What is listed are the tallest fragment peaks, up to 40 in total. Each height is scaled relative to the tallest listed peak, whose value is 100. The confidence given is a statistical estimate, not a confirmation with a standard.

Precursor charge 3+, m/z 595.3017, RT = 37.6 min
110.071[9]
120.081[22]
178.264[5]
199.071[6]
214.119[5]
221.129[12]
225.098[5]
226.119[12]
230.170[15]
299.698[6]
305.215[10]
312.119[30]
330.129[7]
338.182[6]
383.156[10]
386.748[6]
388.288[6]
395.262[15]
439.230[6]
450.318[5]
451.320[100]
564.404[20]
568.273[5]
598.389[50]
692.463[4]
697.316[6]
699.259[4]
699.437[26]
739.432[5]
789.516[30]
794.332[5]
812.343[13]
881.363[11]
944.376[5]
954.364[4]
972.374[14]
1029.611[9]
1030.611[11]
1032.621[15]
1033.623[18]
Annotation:
imm. H	110.071
imm. F	120.081
int. SH	225.098
y2++	299.698
cleaved tag	305.215
b3	338.182
b4	439.230
y1	451.320
b5	568.273
y2	598.389
b6	697.316
y3	699.437
b7-H2O	794.332
b7	812.343
a8	944.376
b8-H2O	954.364
b8	972.374
Likeliest peptide: ISHTEEDC[Carbamidomethyl]LTFK[TMTpro]
Confidence in the match: 99%
Modified residues: carbamidomethylation on C8 and a TMTpro tag on K12; Calculated monoisotopic mass: 1782.8783 Da; Precursor mass error: +2.8 ppm; Backbone bonds with an ion: 9 of 11; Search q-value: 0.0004; Source protein: Complement C3 (C3, P01027); Residues: 1451-1462; Residues the ladder does not order: I1-H3

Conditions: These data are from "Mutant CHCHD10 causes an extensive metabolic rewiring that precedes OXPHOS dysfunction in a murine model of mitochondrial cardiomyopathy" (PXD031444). Origin (species): Mus musculus. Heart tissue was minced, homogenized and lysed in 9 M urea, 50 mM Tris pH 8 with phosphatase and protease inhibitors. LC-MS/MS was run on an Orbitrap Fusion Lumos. Sample conditions: material: heart. The digesting enzyme was trypsin. Recorded with HCD fragmentation (instrument: Orbitrap Fusion Lumos).